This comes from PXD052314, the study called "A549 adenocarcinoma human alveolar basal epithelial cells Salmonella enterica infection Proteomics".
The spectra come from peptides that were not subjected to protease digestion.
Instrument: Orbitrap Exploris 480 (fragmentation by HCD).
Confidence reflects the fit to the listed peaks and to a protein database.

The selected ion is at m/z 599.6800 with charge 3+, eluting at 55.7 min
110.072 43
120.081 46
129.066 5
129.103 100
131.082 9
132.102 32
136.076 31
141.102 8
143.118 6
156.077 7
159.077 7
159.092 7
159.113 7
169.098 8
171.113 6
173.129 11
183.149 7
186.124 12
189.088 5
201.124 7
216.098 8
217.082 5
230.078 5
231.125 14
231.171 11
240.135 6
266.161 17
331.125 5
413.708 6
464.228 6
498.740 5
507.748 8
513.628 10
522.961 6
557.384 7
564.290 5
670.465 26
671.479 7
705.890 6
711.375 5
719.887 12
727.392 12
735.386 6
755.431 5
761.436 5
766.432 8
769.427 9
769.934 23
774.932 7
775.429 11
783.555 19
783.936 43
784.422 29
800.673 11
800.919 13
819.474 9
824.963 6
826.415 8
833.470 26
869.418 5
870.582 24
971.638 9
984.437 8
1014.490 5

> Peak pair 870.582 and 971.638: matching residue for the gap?
A difference of 101.056 is observed; it matches threonine (T), residue mass 101.048.

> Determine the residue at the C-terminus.
L/I, leucine or isoleucine.

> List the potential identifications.
KHKSETDTSLIRGLVL
Estimated confidence: confident

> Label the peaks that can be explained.
783.936 -> b14^2+, 110.072 -> imm(H), 132.102 -> y1, 670.465 -> y6, 833.470 -> b15^2+, 870.582 -> y8, 783.555 -> y7, 266.161 -> b2, 727.392 -> b13^2+, 775.429 -> b14-NH3^2+, 231.171 -> y2, 173.129 -> internal SL-CO, 971.638 -> y9, 766.432 -> y14^2+, 826.415 -> b7, 507.748 -> b9^2+, 774.932 -> b14-H2O^2+, 201.124 -> internal SL, 557.384 -> y5, 413.708 -> b7^2+, 143.118 -> internal GL-CO, 464.228 -> b8^2+, 824.963 -> b15-NH3^2+, 171.113 -> internal GL, 1014.490 -> b9, 564.290 -> b10^2+, 217.082 -> internal SE, 189.088 -> internal TS, 711.375 -> b6, 498.740 -> b9-H2O^2+

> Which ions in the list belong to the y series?
y1, y2, y5, y6, y7, y8, y9 and y14.

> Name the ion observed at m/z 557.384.
Identity of m/z 557.384: y5 - the last 5 residues (RGLVL), charge 1+.

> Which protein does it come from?
T-complex protein 1 subunit zeta (CCT6A, P40227, Homo sapiens), residues 197 to 212.